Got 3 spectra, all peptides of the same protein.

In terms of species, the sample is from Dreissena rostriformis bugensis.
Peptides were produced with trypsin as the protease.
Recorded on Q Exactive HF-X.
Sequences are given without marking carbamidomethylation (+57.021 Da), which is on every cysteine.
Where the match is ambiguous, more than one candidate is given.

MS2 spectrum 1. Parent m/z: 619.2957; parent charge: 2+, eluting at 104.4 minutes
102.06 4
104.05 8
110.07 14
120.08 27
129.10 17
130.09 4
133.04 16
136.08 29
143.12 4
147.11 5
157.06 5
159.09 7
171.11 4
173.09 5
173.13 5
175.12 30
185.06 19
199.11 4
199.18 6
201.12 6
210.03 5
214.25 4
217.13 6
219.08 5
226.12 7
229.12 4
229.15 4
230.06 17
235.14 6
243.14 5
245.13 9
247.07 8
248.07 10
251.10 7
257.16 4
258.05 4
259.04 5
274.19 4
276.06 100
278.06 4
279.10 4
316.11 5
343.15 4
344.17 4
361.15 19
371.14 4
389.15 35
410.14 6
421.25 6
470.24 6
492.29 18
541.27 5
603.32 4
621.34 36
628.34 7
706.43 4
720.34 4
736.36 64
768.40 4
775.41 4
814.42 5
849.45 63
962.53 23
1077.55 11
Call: CDIIDEAFVR - 99%
Annotation:
| m/z | ion |
|---|---|
| 175.12 | y1 |
| 274.19 | y2 |
| 421.25 | y3 |
| 492.29 | y4 |
| 621.34 | y5 |
| 736.36 | y6 |
| 849.45 | y7 |
| 962.53 | y8 |
| 1077.55 | y9 |
| 276.06 | b2 |
| 389.15 | b3 |
| 257.16 | y2-NH3 |
| 603.32 | y5-H2O |
| 258.05 | b2-H2O |
| 371.14 | b3-H2O |
| 133.04 | a1 |
| 248.07 | a2 |
| 361.15 | a3 |
| 316.11 | int. DEA |
| 102.06 | imm. E |
| 120.08 | imm. F |

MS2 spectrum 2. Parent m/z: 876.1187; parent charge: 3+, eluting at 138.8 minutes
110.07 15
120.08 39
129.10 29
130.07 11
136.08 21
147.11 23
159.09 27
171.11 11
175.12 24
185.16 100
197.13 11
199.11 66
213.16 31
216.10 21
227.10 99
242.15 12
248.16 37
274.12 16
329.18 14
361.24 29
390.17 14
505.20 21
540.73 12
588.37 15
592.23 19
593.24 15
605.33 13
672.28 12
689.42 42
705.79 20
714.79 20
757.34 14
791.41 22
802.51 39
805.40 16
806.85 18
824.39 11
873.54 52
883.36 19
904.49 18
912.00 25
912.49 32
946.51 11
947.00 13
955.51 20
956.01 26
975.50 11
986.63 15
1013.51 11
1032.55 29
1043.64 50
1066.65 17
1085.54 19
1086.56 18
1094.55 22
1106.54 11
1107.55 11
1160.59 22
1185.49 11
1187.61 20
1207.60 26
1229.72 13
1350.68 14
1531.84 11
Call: VIPEYDSPGHSQSWGLAITNLLTK - 99%
Annotation:
| m/z | ion |
|---|---|
| 147.11 | y1 |
| 248.16 | y2 |
| 361.24 | y3 |
| 588.37 | y5 |
| 689.42 | y6 |
| 802.51 | y7 |
| 873.54 | y8 |
| 986.63 | y9 |
| 1043.64 | y10 |
| 1229.72 | y11 |
| 1531.84 | y14 |
| 912.00 | y17 2+ |
| 955.51 | y18 2+ |
| 1094.55 | y20 2+ |
| 1207.60 | y22 2+ |
| 805.40 | y22 3+ |
| 213.16 | b2 |
| 129.10 | y1-H2O |
| 946.51 | y18-H2O 2+ |
| 947.00 | y18-NH3 2+ |
| 1085.54 | y20-H2O 2+ |
| 185.16 | a2 |
| 171.11 | int. GL |
| 199.11 | int. PE-CO |
| 216.10 | int. SQ |
| 227.10 | int. PE |
| 242.15 | int. GLA |
| 329.18 | int. ITN |
| 390.17 | int. PEY |
| 505.20 | int. PEYD |
| 592.23 | int. PEYDS |
| 110.07 | imm. H |
| 136.08 | imm. Y |
| 159.09 | imm. W |
| 912.49 | y17 2+ isotope |
| 956.01 | y18 2+ isotope |

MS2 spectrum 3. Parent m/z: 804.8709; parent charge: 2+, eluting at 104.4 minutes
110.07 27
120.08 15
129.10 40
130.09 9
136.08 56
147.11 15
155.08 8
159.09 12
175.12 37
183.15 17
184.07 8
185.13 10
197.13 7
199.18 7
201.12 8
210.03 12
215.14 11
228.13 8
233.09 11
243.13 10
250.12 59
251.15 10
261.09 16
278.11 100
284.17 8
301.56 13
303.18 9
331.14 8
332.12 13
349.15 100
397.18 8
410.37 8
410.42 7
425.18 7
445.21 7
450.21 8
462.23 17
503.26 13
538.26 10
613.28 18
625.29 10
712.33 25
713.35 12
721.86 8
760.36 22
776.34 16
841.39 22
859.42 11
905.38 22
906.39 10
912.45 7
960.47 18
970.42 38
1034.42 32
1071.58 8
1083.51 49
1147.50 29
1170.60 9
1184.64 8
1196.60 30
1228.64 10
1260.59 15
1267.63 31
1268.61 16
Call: NYALLEEYYM[Oxidation]QR - 99%
Annotation:
| m/z | ion |
|---|---|
| 175.12 | y1 |
| 303.18 | y2 |
| 450.21 | y3 |
| 613.28 | y4 |
| 776.34 | y5 |
| 905.38 | y6 |
| 1034.42 | y7 |
| 1147.50 | y8 |
| 1260.59 | y9 |
| 278.11 | b2 |
| 349.15 | b3 |
| 462.23 | b4 |
| 841.39 | y6-CH4SO |
| 970.42 | y7-CH4SO |
| 1083.51 | y8-CH4SO |
| 1196.60 | y9-CH4SO |
| 1267.63 | y10-CH4SO |
| 261.09 | b2-NH3 |
| 331.14 | b3-H2O |
| 332.12 | b3-NH3 |
| 445.21 | b4-NH3 |
| 250.12 | a2 |
| 185.13 | int. AL |
| 215.14 | int. LE-CO |
| 243.13 | int. LE |
| 136.08 | imm. Y |

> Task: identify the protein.
Beta-hexosaminidase (DPMN_048373, A0A9D4DDB0, Dreissena polymorpha).

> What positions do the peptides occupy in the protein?
CDIIDEAFVR (74-83), VIPEYDSPGHSQSWGLAITNLLTK (276-299), NYALLEEYYMQR (370-381).

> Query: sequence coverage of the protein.
They cover 8% of the protein, 46 of its 546 residues.